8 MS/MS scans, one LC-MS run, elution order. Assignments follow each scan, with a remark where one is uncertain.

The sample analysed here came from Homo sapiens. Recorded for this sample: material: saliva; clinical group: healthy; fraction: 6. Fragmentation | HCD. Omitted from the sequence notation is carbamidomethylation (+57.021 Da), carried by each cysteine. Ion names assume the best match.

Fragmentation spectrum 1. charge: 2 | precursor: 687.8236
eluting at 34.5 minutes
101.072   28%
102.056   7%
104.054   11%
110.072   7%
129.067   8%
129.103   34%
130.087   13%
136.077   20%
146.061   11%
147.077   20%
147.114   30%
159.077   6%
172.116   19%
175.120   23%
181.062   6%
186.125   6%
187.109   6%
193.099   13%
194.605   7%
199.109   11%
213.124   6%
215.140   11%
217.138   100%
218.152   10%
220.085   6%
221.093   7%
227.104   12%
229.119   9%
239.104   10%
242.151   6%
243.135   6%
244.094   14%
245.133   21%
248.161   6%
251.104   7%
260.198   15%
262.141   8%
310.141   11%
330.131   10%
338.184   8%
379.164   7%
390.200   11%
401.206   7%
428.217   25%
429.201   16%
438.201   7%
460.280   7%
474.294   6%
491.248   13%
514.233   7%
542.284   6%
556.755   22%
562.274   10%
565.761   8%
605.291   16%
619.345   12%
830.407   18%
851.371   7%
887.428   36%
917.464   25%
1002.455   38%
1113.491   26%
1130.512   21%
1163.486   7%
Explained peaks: 147.114: y1 | 262.141: y2 | 390.200: y4 | 491.248: y5 | 605.291: y6 | 830.407: y8 | 887.428: y9 | 1002.455: y10 | 1130.512: y11 | 565.761: y11²⁺ | 245.133: b2 | 129.103: y1-H2O | 130.087: y1-NH3 | 556.755: y11-H2O²⁺ | 217.138: a2 | 129.067: int. GA | 159.077: int. TG | 242.151: int. IQ | 244.094: int. QD | 101.072: immonium Q | 104.054: immonium M
Top candidate: MIQDGPQNTGADK, firm
Formula: C55H91N17O22S | Species: Homo sapiens

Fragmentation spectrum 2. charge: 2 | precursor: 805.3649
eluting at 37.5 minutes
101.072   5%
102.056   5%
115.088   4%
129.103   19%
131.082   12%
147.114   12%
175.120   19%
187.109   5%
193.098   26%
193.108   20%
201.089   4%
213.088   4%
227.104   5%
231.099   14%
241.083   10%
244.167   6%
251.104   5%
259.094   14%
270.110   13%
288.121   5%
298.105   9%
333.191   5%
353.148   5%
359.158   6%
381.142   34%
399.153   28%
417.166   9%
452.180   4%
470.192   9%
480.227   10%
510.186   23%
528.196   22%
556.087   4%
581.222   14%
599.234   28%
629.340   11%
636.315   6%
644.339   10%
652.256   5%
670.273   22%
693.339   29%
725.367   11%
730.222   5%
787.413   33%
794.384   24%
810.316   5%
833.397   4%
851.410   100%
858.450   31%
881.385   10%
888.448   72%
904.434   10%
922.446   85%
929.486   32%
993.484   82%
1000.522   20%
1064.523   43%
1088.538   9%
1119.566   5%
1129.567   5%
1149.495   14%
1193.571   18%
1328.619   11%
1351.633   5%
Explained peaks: 175.120: y1 | 333.191: y3 | 480.227: y4 | 636.315: y6 | 693.339: y7 | 794.384: y8 | 851.410: y9 | 922.446: y10 | 993.484: y11 | 1064.523: y12 | 1193.571: y13 | 1351.633: y15 | 259.094: b2 | 417.166: b4 | 629.340: y7-CH4SO | 787.413: y9-CH4SO | 833.397: y9-H2O | 858.450: y10-CH4SO | 904.434: y10-H2O | 929.486: y11-CH4SO | 1000.522: y12-CH4SO | 1129.567: y13-CH4SO | 241.083: b2-H2O | 298.105: b3-H2O | 399.153: b4-H2O | 528.196: b5-H2O | 599.234: b6-H2O | 670.273: b7-H2O | 102.056: a1 | 231.099: a2 | 288.121: a3 | 201.089: int. EA | 359.158: int. GTEA
Top candidate: EEGTEAAAGTGGVM[Oxidation]TGR, firm
Formula: C62H104N20O28S | Species: Homo sapiens

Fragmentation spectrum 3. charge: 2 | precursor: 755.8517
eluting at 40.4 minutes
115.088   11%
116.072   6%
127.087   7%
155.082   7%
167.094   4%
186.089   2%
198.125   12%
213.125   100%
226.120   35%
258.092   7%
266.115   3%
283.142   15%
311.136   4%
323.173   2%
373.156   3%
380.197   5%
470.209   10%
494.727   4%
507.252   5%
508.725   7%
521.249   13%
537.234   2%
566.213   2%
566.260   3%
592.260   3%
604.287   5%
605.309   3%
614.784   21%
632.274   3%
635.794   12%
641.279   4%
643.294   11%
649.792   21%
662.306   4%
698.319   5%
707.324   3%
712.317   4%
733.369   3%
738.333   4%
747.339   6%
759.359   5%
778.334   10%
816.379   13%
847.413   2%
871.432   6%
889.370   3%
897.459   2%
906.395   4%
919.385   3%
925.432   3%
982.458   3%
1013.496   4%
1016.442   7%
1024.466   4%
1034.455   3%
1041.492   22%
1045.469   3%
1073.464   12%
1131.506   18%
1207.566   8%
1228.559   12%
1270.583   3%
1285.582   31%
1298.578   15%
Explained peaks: 116.072: y1 | 213.125: y2 | 778.334: y8 | 906.395: y9 | 1034.455: y10 | 1131.506: y11 | 566.260: y11²⁺ | 1228.559: y12 | 614.784: y12²⁺ | 1285.582: y13 | 643.294: y13²⁺ | 707.324: y14²⁺ | 226.120: b2 | 283.142: b3 | 380.197: b4 | 605.309: b6 | 733.369: b7 | 847.413: b9 | 1298.578: b13 | 649.792: b13²⁺ | 698.319: b14²⁺ | 889.370: y9-NH3 | 266.115: b3-NH3 | 641.279: b13-NH3²⁺ | 198.125: a2 | 1270.583: a13 | 747.339: prec-NH3²⁺
Top candidate: PQGPPQQGGHQQ[Deamidated]GPP, tentative; alternatively PQGPPQQGGHQ[Deamidated]QGPP, tentative
The fragments leave the site open.
Species: Homo sapiens

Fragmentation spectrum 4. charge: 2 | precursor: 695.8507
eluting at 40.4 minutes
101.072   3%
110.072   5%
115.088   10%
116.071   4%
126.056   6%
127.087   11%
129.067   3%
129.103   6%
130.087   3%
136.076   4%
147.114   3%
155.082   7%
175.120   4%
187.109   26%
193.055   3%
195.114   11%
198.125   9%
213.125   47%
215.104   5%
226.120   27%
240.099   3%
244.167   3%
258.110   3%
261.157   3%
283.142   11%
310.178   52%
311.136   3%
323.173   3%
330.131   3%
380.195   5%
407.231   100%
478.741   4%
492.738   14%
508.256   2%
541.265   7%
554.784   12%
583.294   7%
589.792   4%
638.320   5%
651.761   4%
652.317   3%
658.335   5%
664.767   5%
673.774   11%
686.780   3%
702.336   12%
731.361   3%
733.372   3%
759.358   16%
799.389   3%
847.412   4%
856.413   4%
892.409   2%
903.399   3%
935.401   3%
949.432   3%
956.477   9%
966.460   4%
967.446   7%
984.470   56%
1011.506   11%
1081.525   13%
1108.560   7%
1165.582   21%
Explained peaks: 116.071: y1 | 213.125: y2 | 310.178: y3 | 407.231: y4 | 658.335: y7 | 1011.506: y10 | 1108.560: y11 | 554.784: y11²⁺ | 1165.582: y12 | 583.294: y12²⁺ | 226.120: b2 | 283.142: b3 | 380.195: b4 | 733.372: b7 | 847.412: b9 | 984.470: b10 | 492.738: b10²⁺ | 1081.525: b11 | 541.265: b11²⁺ | 589.792: b12²⁺ | 638.320: b13²⁺ | 195.114: y2-H2O | 966.460: b10-H2O | 967.446: b10-NH3 | 198.125: a2 | 956.477: a10 | 127.087: int. GP-CO | 155.082: int. GP | 323.173: int. PPQ | 508.256: int. PPQQG | 101.072: immonium Q | 110.072: immonium H
Top candidate: PQGPPQQGGHPPPP, firm
Formula: C62H91N19O18 | Species: Homo sapiens

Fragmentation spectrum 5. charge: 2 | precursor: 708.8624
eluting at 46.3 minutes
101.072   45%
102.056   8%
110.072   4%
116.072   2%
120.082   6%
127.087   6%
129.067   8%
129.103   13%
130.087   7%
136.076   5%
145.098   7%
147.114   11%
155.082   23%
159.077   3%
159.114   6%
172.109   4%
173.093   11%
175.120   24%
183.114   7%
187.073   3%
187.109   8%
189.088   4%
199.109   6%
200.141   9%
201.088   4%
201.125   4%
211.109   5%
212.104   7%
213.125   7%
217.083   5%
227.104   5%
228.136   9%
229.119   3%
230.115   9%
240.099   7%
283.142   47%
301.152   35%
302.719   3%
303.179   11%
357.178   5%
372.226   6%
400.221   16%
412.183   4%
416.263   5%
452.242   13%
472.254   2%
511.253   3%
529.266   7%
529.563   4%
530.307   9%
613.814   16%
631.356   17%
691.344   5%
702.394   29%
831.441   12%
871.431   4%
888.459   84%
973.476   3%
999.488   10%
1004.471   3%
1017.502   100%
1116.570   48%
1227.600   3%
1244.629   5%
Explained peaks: 175.120: y1 | 303.179: y2 | 416.263: y3 | 530.307: y4 | 631.356: y5 | 702.394: y6 | 831.441: y7 | 888.459: y8 | 1017.502: y9 | 1116.570: y10 | 1244.629: y11 | 173.093: b2 | 301.152: b3 | 400.221: b4 | 529.266: b5 | 871.431: y8-NH3 | 999.488: y9-H2O | 1227.600: y11-NH3 | 613.814: y11-H2O²⁺ | 155.082: b2-H2O | 283.142: b3-H2O | 511.253: b5-H2O | 145.098: a2 | 372.226: a4 | 159.077: int. EG-CO | 187.073: int. EG | 200.141: int. QV-CO | 201.088: int. Q[Deamidated]A | 201.125: int. VE-CO | 211.109: int. VE-H2O | 212.104: int. TQ-H2O | 228.136: int. QV | 229.119: int. VE | 230.115: int. TQ | 357.178: int. QVE | 101.072: immonium Q | 102.056: immonium E
Top candidate: ATQVEGQ[Deamidated]ATNLQR, firm
Formula: C57H97N19O23 | Species: Homo sapiens

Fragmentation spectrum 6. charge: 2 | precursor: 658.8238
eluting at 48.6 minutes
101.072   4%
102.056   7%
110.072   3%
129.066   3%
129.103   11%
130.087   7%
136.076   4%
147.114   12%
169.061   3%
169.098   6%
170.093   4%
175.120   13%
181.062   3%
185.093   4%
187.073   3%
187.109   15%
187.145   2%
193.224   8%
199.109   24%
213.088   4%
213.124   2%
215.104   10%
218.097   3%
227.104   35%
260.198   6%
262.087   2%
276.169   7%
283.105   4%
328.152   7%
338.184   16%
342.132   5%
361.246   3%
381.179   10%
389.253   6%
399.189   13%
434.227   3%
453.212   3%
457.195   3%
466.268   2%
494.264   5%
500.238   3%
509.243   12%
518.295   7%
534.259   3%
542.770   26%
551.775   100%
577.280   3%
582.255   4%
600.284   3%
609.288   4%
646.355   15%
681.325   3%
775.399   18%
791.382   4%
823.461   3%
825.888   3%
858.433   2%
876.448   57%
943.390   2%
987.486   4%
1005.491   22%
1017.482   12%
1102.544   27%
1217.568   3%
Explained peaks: 175.120: y1 | 276.169: y2 | 389.253: y3 | 518.295: y4 | 646.355: y5 | 775.399: y6 | 876.448: y7 | 1005.491: y8 | 1102.544: y9 | 551.775: y9²⁺ | 1217.568: y10 | 609.288: y10²⁺ | 215.104: b2 | 858.433: y7-H2O | 987.486: y8-H2O | 542.770: y9-H2O²⁺ | 600.284: y10-H2O²⁺ | 187.109: a2 | 185.093: int. DP-CO | 199.109: int. PE-CO | 213.088: int. DP | 227.104: int. PE | 328.152: int. PET | 342.132: int. DPE | 457.195: int. PETE | 500.238: int. EQEI | 101.072: immonium Q | 102.056: immonium E
Top candidate: VDPETEQEITR, firm
Formula: C54H89N15O23 | Species: Homo sapiens

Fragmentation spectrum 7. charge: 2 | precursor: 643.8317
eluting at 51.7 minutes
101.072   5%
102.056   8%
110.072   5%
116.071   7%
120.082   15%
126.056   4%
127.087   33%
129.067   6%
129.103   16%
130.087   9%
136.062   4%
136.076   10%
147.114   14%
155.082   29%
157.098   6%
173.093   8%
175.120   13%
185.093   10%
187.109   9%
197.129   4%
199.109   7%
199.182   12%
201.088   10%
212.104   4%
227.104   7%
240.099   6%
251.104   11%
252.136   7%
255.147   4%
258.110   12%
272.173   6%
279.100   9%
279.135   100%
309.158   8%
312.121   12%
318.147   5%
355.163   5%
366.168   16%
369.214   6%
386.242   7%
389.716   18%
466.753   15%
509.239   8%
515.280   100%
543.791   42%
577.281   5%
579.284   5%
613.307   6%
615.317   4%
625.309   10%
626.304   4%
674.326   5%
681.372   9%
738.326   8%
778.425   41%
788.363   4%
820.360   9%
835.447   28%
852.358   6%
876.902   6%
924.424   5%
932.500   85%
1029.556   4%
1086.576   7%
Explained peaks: 175.120: y1 | 272.173: y2 | 681.372: y7 | 778.425: y8 | 389.716: y8²⁺ | 835.447: y9 | 932.500: y10 | 466.753: y10²⁺ | 1029.556: y11 | 515.280: y11²⁺ | 1086.576: y12 | 543.791: y12²⁺ | 201.088: b2 | 258.110: b3 | 355.163: b4 | 509.239: b6 | 255.147: y2-NH3 | 240.099: b3-H2O | 173.093: a2 | 127.087: int. GP-CO | 155.082: int. GP | 157.098: int. PS-CO | 185.093: int. PS | 252.136: int. GPP | 309.158: int. GPPG | 102.056: immonium E
Top candidate: AEGPPGPPSGPAPR, firm
Formula: C56H87N17O18 | Species: Homo sapiens

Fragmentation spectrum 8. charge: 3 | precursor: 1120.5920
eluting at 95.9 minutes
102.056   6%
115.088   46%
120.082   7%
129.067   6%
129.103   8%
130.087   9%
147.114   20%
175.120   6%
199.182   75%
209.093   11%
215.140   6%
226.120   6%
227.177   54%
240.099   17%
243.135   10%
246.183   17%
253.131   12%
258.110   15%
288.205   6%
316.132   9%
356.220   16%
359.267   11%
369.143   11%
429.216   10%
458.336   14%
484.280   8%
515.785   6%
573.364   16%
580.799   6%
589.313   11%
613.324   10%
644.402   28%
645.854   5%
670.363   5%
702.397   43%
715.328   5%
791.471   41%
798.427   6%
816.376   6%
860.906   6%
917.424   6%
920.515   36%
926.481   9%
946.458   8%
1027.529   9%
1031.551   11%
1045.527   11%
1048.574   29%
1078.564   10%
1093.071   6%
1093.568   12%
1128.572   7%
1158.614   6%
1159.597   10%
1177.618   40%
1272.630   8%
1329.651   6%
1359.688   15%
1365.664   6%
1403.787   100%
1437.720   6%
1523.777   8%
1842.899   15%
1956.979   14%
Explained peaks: 147.114: y1 | 246.183: y2 | 359.267: y3 | 458.336: y4 | 573.364: y5 | 644.402: y6 | 791.471: y7 | 920.515: y8 | 1048.574: y9 | 1177.618: y10 | 589.313: y10²⁺ | 645.854: y11²⁺ | 1403.787: y12 | 702.397: y12²⁺ | 129.103: y1-H2O | 130.087: y1-NH3 | 1031.551: y9-NH3 | 515.785: y9-H2O²⁺ | 1159.597: y10-H2O | 580.799: y10-NH3²⁺ | 253.131: b2-NH3 | 199.182: int. LL-CO | 215.140: int. LT | 227.177: int. LL | 240.099: int. EQ-H2O | 243.135: int. EL | 258.110: int. EQ | 356.220: int. LLE | 484.280: int. LLEQ | 102.056: immonium E | 120.082: immonium F
Top candidate: [Acetyl]-ARTEGNCTALTRGELKRLLEQEFADVIVK, good
Formula: C144H243N43O47S | Species: Homo sapiens